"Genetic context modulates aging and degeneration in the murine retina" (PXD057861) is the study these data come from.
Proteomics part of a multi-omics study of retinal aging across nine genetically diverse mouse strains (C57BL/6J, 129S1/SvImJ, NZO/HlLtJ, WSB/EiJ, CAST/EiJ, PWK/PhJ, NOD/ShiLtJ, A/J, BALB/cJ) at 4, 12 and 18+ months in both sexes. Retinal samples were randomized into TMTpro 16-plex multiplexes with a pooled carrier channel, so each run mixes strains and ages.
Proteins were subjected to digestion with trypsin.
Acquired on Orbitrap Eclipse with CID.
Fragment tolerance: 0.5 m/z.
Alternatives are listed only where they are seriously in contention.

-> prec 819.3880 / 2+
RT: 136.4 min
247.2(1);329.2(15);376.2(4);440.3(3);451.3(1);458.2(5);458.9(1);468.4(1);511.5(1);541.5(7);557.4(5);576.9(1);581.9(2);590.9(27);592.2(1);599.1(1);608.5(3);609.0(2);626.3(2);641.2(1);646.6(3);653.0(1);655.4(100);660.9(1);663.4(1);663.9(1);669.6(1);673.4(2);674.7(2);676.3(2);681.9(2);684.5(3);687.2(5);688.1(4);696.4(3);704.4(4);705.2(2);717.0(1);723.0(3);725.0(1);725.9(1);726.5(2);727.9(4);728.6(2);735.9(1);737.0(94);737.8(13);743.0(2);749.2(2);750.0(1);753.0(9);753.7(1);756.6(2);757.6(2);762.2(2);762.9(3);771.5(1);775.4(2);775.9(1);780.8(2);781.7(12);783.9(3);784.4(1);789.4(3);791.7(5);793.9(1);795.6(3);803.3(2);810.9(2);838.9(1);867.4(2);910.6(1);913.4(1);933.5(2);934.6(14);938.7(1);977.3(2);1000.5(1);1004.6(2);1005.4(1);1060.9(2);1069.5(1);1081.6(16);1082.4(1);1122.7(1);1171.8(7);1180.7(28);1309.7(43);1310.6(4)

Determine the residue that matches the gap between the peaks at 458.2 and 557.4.
A gap of 99.2 fits valine (V), residue mass 99.1.

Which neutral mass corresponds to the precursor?
First m/z − 1.00728, then × 2: 1636.761 Da.

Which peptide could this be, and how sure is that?
(+304.21)-YDTSYFVEYF - 99%

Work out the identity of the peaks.
1309.7 is b8+; 1180.7 is b7+; 1081.6 is b6+; 329.2 is y2+; 934.6 is b5+; 557.4 is y4+; 458.2 is y3+; 1310.6 is b8+ iso1; 704.4 is y5+; 684.5 is b3+; 867.4 is y6+

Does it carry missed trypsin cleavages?
No, none.

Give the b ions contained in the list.
b3, b5, b6, b7 and b8.

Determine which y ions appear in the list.
y2, y3, y4, y5 and y6.